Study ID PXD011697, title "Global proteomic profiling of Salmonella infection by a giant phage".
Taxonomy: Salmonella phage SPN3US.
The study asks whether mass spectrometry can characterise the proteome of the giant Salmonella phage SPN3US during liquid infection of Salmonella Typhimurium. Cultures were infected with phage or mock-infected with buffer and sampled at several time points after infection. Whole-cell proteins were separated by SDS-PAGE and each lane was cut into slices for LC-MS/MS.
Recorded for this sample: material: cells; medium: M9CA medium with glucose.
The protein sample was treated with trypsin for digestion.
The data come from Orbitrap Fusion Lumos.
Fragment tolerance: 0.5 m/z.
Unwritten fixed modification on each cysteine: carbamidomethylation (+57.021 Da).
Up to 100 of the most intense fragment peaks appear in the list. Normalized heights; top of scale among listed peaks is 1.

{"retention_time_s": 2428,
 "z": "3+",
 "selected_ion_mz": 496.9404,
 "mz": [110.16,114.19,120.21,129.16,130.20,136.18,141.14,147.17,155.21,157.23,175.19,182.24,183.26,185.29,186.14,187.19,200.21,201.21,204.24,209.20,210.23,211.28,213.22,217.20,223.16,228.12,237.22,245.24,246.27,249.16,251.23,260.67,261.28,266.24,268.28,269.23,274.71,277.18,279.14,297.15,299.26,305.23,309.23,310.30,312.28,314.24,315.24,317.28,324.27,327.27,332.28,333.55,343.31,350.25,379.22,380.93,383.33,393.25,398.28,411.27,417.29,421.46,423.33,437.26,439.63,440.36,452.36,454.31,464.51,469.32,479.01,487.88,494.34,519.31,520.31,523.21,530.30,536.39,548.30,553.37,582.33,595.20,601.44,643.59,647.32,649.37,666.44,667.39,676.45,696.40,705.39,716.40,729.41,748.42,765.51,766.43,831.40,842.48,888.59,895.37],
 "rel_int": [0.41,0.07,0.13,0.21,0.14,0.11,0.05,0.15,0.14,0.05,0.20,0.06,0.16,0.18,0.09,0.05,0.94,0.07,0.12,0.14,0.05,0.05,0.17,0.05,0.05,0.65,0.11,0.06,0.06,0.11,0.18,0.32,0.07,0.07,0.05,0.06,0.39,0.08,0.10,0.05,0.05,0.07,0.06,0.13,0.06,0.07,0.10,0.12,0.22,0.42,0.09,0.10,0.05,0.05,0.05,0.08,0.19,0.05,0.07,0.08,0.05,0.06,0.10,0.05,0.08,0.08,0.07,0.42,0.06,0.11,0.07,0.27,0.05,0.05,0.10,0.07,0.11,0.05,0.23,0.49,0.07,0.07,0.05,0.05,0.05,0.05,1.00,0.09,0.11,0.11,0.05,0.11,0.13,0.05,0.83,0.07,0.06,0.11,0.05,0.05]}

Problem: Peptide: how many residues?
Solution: The peptide has 13 residues.

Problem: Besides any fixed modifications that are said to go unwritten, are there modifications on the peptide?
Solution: None.

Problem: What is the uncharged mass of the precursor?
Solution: 1487.799 Da, which is the difference m/z − 1.00728 multiplied by 3.

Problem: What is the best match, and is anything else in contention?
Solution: HVSSHVIFLHQGK
Match confidence: 99%

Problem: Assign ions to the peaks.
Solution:
m/z 110.16: immonium H
m/z 120.21: immonium F
m/z 129.16: y1-H2O
m/z 147.17: y1
m/z 204.24: y2
m/z 209.20: a2
m/z 237.22: b2
m/z 274.71: b5++
m/z 315.24: y3-NH3 or b6-H2O++
m/z 324.27: b3 or b6++
m/z 332.28: y3
m/z 380.93: b7++
m/z 393.25: b4-H2O
m/z 411.27: b4
m/z 454.31: b8++
m/z 469.32: y4
m/z 520.31: a5
m/z 530.30: b5-H2O
m/z 548.30: b5
m/z 582.33: y5
m/z 647.32: b6
m/z 676.45: y12++
m/z 729.41: y6
m/z 842.48: y7